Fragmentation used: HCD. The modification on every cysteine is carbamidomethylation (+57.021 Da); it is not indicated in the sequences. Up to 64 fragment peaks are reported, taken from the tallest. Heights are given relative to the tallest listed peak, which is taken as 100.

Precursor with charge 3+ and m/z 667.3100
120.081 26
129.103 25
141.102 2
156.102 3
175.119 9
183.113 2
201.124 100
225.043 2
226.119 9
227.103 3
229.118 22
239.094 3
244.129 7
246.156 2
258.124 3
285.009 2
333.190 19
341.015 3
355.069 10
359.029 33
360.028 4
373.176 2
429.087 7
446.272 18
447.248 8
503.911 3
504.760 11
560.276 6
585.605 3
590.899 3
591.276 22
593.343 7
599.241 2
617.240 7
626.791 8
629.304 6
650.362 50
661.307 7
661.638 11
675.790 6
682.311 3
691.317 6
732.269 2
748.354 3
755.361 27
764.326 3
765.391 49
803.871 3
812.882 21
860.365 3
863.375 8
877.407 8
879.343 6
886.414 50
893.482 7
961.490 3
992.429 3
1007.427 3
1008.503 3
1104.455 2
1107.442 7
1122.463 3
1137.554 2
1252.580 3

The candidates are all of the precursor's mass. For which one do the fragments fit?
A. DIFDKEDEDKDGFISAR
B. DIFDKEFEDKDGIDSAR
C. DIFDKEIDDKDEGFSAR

A; DIFDKEDEDKDGFISAR. Series b and y, matched ions: 24 for A, 11 for B and 11 for C.

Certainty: fairly confident
Marked peaks: a2 = 201.124 | y15^2+ = 886.414 | y6 = 650.362 | y7 = 765.391 | y13^2+ = 755.361 | imm(F) = 120.081 | b2 = 229.118 | y15^3+ = 591.276 | y14^2+ = 812.882 | y3 = 333.190 | y4 = 446.272 | y9^2+ = 504.760 | precursor-NH3^3+ = 661.638 | y1 = 175.119 | y15-H2O^2+ = 877.407 | b7 = 863.375 | y8^2+ = 447.248 | y11^2+ = 626.791 | y5 = 593.343 | precursor-H2O^3+ = 661.307 | y8 = 893.482 | int(DK) = 244.129 | b9 = 1107.442 | y12^2+ = 691.317 | y10-H2O^2+ = 560.276 | b11^2+ = 675.790 | y12-H2O^2+ = 682.311 | y11 = 1252.580 | y9 = 1008.503 | b6 = 748.354 | b8 = 992.429 | y14-H2O^2+ = 803.871 | y10 = 1137.554 | y2 = 246.156